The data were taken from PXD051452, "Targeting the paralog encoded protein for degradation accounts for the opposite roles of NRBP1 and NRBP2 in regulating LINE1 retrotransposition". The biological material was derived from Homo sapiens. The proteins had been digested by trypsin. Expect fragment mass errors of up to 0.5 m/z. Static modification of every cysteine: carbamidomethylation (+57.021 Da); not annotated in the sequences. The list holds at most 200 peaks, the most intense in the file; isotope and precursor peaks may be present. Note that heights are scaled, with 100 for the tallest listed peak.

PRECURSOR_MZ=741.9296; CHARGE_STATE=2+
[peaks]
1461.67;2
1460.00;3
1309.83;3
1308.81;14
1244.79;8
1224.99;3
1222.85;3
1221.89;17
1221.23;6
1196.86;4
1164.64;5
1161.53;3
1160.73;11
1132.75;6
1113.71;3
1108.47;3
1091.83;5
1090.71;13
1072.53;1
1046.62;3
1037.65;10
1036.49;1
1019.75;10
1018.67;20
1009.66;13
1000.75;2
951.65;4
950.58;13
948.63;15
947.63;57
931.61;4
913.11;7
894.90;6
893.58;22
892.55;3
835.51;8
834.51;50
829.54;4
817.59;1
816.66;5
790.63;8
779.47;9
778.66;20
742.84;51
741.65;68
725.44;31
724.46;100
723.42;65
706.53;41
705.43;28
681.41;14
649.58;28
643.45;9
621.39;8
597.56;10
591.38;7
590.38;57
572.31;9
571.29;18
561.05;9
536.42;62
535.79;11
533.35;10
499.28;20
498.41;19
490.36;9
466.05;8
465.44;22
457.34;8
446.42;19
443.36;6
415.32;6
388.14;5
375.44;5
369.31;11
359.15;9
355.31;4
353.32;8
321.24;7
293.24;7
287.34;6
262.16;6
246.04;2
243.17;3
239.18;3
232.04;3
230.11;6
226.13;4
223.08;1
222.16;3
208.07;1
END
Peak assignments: 262.16 -> y2 +SR | 375.44 -> y3 +L | 446.42 -> y4 +A | 533.35 -> y5 +S | 590.38 -> y6 +G | 705.43 -> y7 +D | 353.32 -> y7^2+ | 834.51 -> y8 +E | 947.63 -> y9 +L | 1018.67 -> y10 +A | 1244.79 -> y12 +LL | 239.18 -> b2 +[Delta:H(2)C(2)]-LV | 465.44 -> b4 +LL | 536.42 -> b5 +A | 649.58 -> b6 +L | 778.66 -> b7 +E | 893.58 -> b8 +D | 950.58 -> b9 +G | 1037.65 -> b10 +S | 1221.89 -> b12 +AL | 1308.81 -> b13 +S | 1113.71 -> y11-H2O | 1090.71 -> b11-H2O | 1009.66 -> a10 | 591.38 -> y6 iso1 | 779.47 -> b7 iso1 | 835.51 -> y8 iso1 | 948.63 -> y9 iso1 | 951.65 -> b9 iso1 | 1019.75 -> y10 iso1 | 1091.83 -> b11-H2O iso1 | 1222.85 -> b12 iso1 | 1309.83 -> b13 iso1
Best match: [Delta:H(2)C(2)]-LVLLALEDGSALSR
Conf.: strong, 90%
Mods: an acetaldehyde adduct on the N-terminus | Precursor error: -0.5 ppm | Intensity explained: 45% | Bond coverage: 11 of 13 | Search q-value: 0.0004 | Observed mass: 1481.845 Da | Stretches of unproven order: L1-V2